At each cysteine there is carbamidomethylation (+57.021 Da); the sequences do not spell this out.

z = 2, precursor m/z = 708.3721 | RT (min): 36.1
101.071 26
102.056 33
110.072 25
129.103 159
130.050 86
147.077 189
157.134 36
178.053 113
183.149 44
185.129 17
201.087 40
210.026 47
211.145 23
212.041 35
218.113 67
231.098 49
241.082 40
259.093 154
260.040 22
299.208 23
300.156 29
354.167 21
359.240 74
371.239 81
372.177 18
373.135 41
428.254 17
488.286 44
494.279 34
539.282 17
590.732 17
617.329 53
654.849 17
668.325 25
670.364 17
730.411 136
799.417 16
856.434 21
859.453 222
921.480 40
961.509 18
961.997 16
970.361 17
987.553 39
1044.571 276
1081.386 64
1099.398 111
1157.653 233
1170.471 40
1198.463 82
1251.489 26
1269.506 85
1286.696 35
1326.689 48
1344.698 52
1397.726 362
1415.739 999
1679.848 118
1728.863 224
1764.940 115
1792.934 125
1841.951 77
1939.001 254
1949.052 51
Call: EEIGKELEELRA
ID confidence: secure, 99%
PTMs: none; Theoretical neutral mass: 1414.7304 Da; Precursor mass error: -0.5 ppm; Measured neutral mass: 1414.730 Da; Residues the ladder does not order: L10-R11
Peak assignments:
- 102.056: a1
- 231.098: a2
- 241.082: b2-H2O
- 259.093: b2
- 299.208: internal-IGK
- 300.156: internal-EIG
- 354.167: b3-H2O
- 359.240: y3
- 372.177: b3
- 428.254: internal-EIGK
- 488.286: y4
- 494.279: y8(2+)
- 539.282: b5-H2O
- 617.329: y5
- 654.849: b11-H2O(2+)
- 668.325: b6-H2O
- 730.411: y6
- 799.417: b7
- 859.453: y7
- 987.553: y8
- 1044.571: y9
- 1157.653: y10
- 1286.696: y11
- 1326.689: b11
- 1415.739: p

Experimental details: Source species: Homo sapiens. Conditions of this sample: material: serum. No protease step here; the peptides were measured undigested. The peptides were measured on Q Exactive.